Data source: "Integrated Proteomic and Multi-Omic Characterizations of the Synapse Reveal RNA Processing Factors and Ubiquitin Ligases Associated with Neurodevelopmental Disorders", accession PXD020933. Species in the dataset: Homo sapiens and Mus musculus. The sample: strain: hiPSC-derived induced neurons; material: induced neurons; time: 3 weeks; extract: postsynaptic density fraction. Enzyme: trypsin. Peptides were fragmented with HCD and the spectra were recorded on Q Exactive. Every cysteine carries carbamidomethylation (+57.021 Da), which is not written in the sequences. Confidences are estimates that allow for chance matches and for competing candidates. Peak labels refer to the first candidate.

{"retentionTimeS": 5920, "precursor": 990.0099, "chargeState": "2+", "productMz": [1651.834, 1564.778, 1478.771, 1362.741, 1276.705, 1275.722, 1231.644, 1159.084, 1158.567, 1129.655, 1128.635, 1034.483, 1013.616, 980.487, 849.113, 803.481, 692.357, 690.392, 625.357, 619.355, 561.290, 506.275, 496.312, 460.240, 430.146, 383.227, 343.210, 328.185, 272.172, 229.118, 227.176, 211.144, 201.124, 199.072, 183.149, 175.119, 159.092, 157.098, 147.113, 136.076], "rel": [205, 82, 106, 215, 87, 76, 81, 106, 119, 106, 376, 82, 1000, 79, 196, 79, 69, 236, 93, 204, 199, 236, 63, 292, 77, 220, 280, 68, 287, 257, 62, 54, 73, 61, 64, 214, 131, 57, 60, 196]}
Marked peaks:
- 175.119: y(1)
- 272.172: y(2)
- 343.210: y(3)
- 506.275: y(4)
- 619.355: y(5)
- 690.392: y(6)
- 803.481: y(7)
- 1013.616: y(9)
- 1128.635: y(10)
- 1275.722: y(11)
- 1362.741: y(12)
- 1564.778: y(14)
- 1651.834: y(15)
- 229.118: b(2)
- 328.185: b(3)
- 201.124: a(2)
- 183.149: internal PL-CO
- 211.144: internal PL
- 227.176: internal LL
- 136.076: Y immonium
Proposed peptides:
1) LDVSSDSFDPLLALYAPR [confident]
Molecular formula: C90H139N21O29
Bonds covered: 14 of 17
From protein: U7 snRNA-associated Sm-like protein LSm11 (LSM11, P83369)
Precursor neutral mass: 1978.005 Da
Order taken from the database: L1-D2, S5-D6, P10-L11